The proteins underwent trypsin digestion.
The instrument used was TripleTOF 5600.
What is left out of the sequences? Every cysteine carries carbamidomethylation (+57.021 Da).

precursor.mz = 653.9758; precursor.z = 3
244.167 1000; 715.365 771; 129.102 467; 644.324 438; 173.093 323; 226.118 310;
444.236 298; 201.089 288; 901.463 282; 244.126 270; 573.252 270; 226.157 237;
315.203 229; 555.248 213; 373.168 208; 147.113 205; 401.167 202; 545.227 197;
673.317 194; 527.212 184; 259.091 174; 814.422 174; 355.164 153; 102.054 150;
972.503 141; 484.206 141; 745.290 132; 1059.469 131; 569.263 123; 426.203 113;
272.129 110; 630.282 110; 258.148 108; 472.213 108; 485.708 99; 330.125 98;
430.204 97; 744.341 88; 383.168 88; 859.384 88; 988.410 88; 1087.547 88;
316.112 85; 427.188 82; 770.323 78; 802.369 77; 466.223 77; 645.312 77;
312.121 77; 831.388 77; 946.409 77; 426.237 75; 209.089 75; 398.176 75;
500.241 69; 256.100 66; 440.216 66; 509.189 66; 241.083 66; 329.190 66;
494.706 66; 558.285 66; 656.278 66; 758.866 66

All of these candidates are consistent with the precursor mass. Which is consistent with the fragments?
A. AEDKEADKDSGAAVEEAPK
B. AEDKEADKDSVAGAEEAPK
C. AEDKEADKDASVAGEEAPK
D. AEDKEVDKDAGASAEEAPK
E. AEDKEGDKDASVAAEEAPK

Selected: E, AEDKEGDKDASVAAEEAPK. Matching b and y ions: 8 for A, 9 for B, 9 for C, 9 for D and 18 for E.

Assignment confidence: very strong
Fragment ions: 102.054 (E immonium) | 129.102 (y1-18) | 147.113 (y1) | 173.093 (a2) | 201.089 (b2) | 226.157 (y2-18) | 241.083 (EE-18 internal) | 244.167 (y2) | 258.148 (KE internal) | 259.091 (EE internal) | 315.203 (y3) | 316.112 (b3) | 401.167 (AAEE internal) | 426.203 (b4-18) | 426.237 (y4-18) | 427.188 (b4-17) | 485.708 (b9-18(2+)) | 494.706 (b9(2+)) | 555.248 (b5-18) | 573.252 (b5) | 630.282 (b6) | 644.324 (y6) | 715.365 (y7) | 745.290 (b7) | 758.866 (y15(2+)) | 814.422 (y8) | 901.463 (y9) | 972.503 (y10) | 988.410 (b9) | 1059.469 (b10) | 1087.547 (y11)